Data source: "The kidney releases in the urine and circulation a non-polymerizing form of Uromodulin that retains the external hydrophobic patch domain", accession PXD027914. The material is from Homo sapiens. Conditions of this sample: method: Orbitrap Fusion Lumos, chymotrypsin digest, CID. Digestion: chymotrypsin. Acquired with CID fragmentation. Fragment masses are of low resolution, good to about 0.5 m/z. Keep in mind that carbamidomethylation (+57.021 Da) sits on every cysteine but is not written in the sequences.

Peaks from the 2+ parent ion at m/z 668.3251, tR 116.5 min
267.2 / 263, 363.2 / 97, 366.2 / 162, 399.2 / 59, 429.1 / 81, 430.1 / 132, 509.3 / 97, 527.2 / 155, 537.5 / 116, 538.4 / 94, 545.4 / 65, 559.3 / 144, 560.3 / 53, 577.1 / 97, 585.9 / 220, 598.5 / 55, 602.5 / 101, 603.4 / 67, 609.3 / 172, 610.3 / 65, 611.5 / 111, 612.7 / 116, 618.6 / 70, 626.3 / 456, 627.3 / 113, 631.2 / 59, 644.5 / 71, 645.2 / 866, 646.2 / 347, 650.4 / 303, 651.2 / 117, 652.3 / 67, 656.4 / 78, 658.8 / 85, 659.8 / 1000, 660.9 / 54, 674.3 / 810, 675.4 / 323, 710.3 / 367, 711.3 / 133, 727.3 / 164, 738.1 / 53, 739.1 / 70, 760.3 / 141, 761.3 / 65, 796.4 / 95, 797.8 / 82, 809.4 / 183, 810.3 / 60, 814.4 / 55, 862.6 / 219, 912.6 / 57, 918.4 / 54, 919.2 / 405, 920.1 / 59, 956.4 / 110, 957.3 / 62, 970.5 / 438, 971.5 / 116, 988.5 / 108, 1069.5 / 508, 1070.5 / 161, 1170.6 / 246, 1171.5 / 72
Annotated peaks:
ion	m/z
y2	267.2
y3	366.2
b4	399.2
b5-18	509.3
b5	527.2
y6	609.3
y6 M+1	610.3
b6	626.3
b6 M+1	627.3
prec-18^2+	659.8
y7	710.3
y7 M+1	711.3
b7	727.3
b8-18	796.4
y8	809.4
y8 M+1	810.3
b8	814.4
b10	970.5
b10 M+1	971.5
b11	1069.5
b11 M+1	1070.5
b12	1170.6
b12 M+1	1171.5
Peptide call: (pyro)-QADTQVTSGVVTF
ID confidence: 99%
Lower-ranked matches: -
PTMs: cyclisation to pyroglutamate on the N-terminus | Elemental formula: C58H90N14O22 | Calculated mass: 1334.6354 Da | Explained intensity: 45% | Precursor neutral mass: 1334.636 Da